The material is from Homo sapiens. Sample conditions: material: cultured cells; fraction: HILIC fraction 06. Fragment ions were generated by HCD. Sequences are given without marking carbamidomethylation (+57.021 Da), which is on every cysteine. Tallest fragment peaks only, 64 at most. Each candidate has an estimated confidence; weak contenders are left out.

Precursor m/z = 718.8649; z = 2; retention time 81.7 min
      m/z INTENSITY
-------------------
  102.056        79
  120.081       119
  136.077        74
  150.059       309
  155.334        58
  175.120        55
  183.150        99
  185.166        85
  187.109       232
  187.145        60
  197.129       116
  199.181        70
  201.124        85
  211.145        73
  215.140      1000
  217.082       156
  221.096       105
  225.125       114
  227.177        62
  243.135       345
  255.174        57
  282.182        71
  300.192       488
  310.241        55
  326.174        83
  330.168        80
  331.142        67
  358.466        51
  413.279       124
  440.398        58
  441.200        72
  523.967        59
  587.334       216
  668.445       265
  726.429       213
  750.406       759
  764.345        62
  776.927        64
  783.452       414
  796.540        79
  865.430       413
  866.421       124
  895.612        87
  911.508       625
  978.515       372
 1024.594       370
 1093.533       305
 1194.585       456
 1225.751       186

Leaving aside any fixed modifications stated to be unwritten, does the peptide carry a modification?
No modification to report.

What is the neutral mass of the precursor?
Subtract 1.00728 from the m/z and multiply the result by 2: 1435.715 Da.

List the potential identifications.
1. ELTDLDYRPIAM 99%

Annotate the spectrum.
a1 (102.06) | imm. Y (136.08) | y1 (150.06) | internal PI-CO (183.15) | internal PI (211.15) | a2 (215.14) | internal TD (217.08) | y2 (221.10) | b2-H2O (225.13) | b2 (243.14) | internal PIA (282.18) | b3-H2O (326.17) | internal LTD (330.17) | b4-H2O (441.20) | y5 (587.33) | y6 (750.41) | y7 (865.43) | y8 (978.52) | y9 (1093.53) | y10 (1194.59)

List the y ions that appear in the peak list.
y1, y2, y5, y6, y7, y8, y9 and y10.

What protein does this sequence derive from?
Phosphatidylinositol 3,4,5-trisphosphate 5-phosphatase 2 (INPPL1, O15357), residues 491 to 502.